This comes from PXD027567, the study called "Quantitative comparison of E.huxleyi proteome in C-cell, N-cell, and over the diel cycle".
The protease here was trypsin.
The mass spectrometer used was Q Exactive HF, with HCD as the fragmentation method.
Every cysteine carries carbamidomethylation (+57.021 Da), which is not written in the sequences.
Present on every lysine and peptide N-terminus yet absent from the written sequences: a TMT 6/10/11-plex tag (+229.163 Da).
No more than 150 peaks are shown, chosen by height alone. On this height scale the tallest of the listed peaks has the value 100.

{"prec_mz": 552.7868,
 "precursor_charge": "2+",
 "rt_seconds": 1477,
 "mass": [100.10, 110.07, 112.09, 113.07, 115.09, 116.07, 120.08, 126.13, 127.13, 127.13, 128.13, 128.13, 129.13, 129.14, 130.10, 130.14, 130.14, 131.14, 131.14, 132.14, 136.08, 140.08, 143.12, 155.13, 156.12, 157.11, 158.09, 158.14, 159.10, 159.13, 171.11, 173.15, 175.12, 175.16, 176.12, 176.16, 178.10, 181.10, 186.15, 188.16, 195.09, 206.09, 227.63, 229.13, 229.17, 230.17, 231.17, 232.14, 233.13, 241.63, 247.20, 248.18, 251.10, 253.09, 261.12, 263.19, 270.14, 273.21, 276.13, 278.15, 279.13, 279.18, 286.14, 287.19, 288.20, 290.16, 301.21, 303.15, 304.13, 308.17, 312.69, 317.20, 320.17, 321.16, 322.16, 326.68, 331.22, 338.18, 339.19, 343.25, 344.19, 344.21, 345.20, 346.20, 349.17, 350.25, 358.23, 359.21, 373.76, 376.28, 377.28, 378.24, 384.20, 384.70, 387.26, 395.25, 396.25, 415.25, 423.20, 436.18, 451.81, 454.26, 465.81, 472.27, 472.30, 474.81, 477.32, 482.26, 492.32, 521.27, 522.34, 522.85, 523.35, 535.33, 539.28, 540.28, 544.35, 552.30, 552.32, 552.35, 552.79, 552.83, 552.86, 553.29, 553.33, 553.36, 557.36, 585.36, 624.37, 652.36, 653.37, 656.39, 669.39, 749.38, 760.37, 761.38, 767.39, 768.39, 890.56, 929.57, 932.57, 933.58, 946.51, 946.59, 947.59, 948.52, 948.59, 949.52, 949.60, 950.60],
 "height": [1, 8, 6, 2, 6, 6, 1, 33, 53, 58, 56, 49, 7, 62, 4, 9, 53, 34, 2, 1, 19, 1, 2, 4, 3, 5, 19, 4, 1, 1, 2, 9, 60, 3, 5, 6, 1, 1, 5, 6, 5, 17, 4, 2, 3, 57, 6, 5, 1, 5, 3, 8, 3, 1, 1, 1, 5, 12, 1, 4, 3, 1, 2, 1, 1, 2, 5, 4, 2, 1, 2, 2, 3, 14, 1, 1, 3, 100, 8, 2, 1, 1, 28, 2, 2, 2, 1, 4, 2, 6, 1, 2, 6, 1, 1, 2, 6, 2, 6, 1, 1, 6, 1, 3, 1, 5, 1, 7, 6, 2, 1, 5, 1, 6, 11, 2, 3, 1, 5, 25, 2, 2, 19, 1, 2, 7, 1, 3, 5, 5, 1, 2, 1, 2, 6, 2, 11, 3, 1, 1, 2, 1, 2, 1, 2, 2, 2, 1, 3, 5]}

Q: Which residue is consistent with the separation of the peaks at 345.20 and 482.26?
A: The observed gap, 137.06, agrees with the residue mass of histidine (H), 137.06.

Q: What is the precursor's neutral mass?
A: Result 1103.559 Da; calc: (m/z − 1.00728) × 2.

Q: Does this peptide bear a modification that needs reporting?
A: The answer is no.

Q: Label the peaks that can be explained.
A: 110.07 = H immonium, 112.09 = R-NH3 immonium, 126.13 = tag reporter, 127.13 = tag reporter, 127.13 = tag reporter, 128.13 = tag reporter, 128.13 = tag reporter, 129.13 = tag reporter, 129.14 = tag reporter, 130.14 = tag reporter, 130.14 = tag reporter, 131.14 = tag reporter, 131.14 = tag reporter, 132.14 = tag reporter M+1, 136.08 = Y immonium, 143.12 = internal GL-CO, 157.11 = y(1)-H2O, 158.09 = y(1)-NH3, 159.10 = y(1)-NH3 M+1, 171.11 = internal GL, 175.12 = y(1), 176.12 = y(1) M+1, 195.09 = internal HG, 230.17 = tag ion, 231.17 = tag ion M+1, 286.14 = internal GLD, 308.17 = internal HGL, 317.20 = a(1), 320.17 = y(2)-H2O, 321.16 = y(2)-NH3, 322.16 = y(2)-NH3 M+1, 326.68 = b(4)++, 338.18 = y(2), 339.19 = y(2) M+1, 345.20 = b(1), 346.20 = b(1) M+1, 384.20 = b(5)++, 384.70 = b(5)++ M+1, 423.20 = internal HGLD, 436.18 = y(3)-NH3, 454.26 = a(2), 482.26 = b(2), 521.27 = b(3)-H2O, 539.28 = b(3), 540.28 = b(3) M+1, 552.79 = p++, 553.29 = p++ M+1, 624.37 = a(4), 652.36 = b(4), 653.37 = b(4) M+1, 749.38 = b(5)-H2O, 760.37 = y(6), 761.38 = y(6) M+1, 767.39 = b(5), 768.39 = b(5) M+1

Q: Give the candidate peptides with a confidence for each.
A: DHGLDYR, probability 95%

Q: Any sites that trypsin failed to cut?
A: No, none.

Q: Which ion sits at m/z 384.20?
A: The peak at m/z 384.20 belongs to b(5)++, i.e. the first 5 residues (DHGLD), charge 2+.

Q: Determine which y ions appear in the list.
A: y1, y2 and y6.

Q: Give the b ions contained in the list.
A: b1, b2, b3, b4 and b5.